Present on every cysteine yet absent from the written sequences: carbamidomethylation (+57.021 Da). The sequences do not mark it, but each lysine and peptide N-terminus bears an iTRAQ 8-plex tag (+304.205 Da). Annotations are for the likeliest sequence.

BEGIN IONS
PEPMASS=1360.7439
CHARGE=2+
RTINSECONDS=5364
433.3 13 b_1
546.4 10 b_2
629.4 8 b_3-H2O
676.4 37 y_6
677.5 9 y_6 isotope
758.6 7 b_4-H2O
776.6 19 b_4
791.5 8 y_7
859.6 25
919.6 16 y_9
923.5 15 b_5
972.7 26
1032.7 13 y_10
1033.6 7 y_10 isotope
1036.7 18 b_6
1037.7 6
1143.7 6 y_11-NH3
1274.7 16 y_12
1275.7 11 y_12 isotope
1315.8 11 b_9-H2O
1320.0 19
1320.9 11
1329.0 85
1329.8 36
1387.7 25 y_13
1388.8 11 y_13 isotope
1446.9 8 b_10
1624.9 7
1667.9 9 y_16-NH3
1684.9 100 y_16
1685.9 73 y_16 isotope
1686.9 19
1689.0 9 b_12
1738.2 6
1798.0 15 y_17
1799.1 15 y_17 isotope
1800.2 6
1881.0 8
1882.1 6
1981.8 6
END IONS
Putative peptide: QLTEM(ox)LPSILNQLGADSLTSLR
Confidence: very high, 99%
Chemical formula: C110[13C]7H202N31[15N]O39S
Share of listed intensity explained: 65%
Measured neutral mass: 2719.473 Da
Order taken from the database: T3-E4, P7-I9, N11-Q12, G14-A15, S17-R22

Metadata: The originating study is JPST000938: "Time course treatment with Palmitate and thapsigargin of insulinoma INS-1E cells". Organism: Rattus rattus. Rat INS-1E insulinoma cells were treated with palmitate or thapsigargin over a time course (0, 4, 16, 24 h) in biological duplicate, each set labelled with iTRAQ 8-plex. The study maps the beta-cell proteome response to lipotoxicity and ER stress. Sample details: material: INS-1E insulinoma cells; strain: INS-1E. The protease here was trypsin. The spectra come from LTQ Orbitrap Velos, and fragmentation was by CID. Fragment masses are of low resolution, good to about 0.5 m/z.